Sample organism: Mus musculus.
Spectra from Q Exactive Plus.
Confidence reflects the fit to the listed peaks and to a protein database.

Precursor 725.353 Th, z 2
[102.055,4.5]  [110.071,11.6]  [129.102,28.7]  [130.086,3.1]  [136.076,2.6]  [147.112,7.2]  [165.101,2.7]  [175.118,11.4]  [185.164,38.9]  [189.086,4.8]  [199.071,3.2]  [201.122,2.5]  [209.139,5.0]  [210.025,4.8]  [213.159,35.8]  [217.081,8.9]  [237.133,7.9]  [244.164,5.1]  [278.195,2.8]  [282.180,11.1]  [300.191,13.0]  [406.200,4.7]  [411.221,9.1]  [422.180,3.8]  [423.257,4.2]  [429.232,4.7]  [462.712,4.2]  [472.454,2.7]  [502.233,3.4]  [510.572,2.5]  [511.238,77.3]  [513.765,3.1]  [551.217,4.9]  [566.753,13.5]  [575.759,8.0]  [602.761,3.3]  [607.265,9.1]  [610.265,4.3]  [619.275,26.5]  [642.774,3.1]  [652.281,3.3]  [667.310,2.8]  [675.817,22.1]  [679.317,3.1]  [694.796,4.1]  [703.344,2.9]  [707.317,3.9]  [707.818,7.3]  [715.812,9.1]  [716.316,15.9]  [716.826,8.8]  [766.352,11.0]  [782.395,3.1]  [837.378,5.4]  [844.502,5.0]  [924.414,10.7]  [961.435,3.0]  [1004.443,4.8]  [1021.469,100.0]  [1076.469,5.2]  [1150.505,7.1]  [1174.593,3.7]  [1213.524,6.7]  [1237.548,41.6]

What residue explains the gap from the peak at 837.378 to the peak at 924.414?
Subtraction gives 87.036, which matches the residue mass of serine (S) (87.032).

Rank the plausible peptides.
VLSEPSASKEC[Carbamidomethyl]SR [99%]

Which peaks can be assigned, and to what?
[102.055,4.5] [E immonium]  [110.071,11.6] [none]  [129.102,28.7] [none]  [130.086,3.1] [none]  [136.076,2.6] [none]  [147.112,7.2] [none]  [165.101,2.7] [none]  [175.118,11.4] [y1]  [185.164,38.9] [a2]  [189.086,4.8] [SE-28 internal]  [199.071,3.2] [SE-18 internal]  [201.122,2.5] [LS internal]  [209.139,5.0] [none]  [210.025,4.8] [none]  [213.159,35.8] [b2]  [217.081,8.9] [SE internal]  [237.133,7.9] [none]  [244.164,5.1] [none]  [278.195,2.8] [none]  [282.180,11.1] [b3-18]  [300.191,13.0] [b3]  [406.200,4.7] [none]  [411.221,9.1] [b4-18]  [422.180,3.8] [y3]  [423.257,4.2] [none]  [429.232,4.7] [b4]  [462.712,4.2] [y8^2]  [472.454,2.7] [none]  [502.233,3.4] [y9-18^2]  [510.572,2.5] [none]  [511.238,77.3] [y9^2]  [513.765,3.1] [none]  [551.217,4.9] [y4]  [566.753,13.5] [y10-18^2]  [575.759,8.0] [y10^2]  [602.761,3.3] [none]  [607.265,9.1] [none]  [610.265,4.3] [y11-18^2]  [619.275,26.5] [y11^2]  [642.774,3.1] [none]  [652.281,3.3] [none]  [667.310,2.8] [y12-17^2]  [675.817,22.1] [y12^2]  [679.317,3.1] [y5]  [694.796,4.1] [none]  [703.344,2.9] [none]  [707.317,3.9] [none]  [707.818,7.3] [none]  [715.812,9.1] [none]  [716.316,15.9] [none]  [716.826,8.8] [none]  [766.352,11.0] [y6]  [782.395,3.1] [none]  [837.378,5.4] [y7]  [844.502,5.0] [none]  [924.414,10.7] [y8]  [961.435,3.0] [none]  [1004.443,4.8] [y9-17]  [1021.469,100.0] [y9]  [1076.469,5.2] [none]  [1150.505,7.1] [y10]  [1174.593,3.7] [none]  [1213.524,6.7] [none]  [1237.548,41.6] [y11]